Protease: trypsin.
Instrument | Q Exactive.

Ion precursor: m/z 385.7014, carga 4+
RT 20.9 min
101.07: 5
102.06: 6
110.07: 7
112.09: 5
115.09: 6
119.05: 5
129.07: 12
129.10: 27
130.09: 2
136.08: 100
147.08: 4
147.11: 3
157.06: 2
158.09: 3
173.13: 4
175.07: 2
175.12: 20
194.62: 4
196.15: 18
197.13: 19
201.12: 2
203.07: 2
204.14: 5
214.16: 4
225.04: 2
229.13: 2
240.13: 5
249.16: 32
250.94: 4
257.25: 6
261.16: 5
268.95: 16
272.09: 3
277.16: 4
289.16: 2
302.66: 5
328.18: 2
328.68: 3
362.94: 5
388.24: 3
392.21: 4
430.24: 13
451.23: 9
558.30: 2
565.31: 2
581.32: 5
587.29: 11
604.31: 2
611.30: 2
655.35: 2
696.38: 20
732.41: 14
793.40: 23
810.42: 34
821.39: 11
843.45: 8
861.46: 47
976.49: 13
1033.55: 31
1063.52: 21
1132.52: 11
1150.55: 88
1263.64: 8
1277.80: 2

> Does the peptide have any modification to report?
No, none.

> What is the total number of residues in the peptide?
Residues: 13.

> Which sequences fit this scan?
- LYISSDEKSEGRR	0.99

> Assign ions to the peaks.
102.06 (Imm-E) | 112.09 (Imm-R-NH3) | 130.09 (y3+++) | 136.08 (Imm-Y) | 147.08 (int(SS-CO)) | 157.06 (int(SS-H2O)) | 158.09 (y1-NH3) | 173.13 (int(IS-CO)) | 175.07 (int(SS)) | 175.12 (y1) | 194.62 (y3++) | 201.12 (int(IS)) | 203.07 (int(SD)) | 249.16 (a2) | 277.16 (b2) | 302.66 (y5++) | 388.24 (y3) | 587.29 (y5-NH3) | 604.31 (y5) | 732.41 (y6) | 843.45 (y7-H2O) | 861.46 (y7) | 976.49 (y8) | 1063.52 (y9) | 1132.52 (y10-H2O) | 1150.55 (y10) | 1263.64 (y11)

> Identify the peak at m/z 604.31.
Identity of m/z 604.31: y5 - the last 5 residues (SEGRR), charge 1+.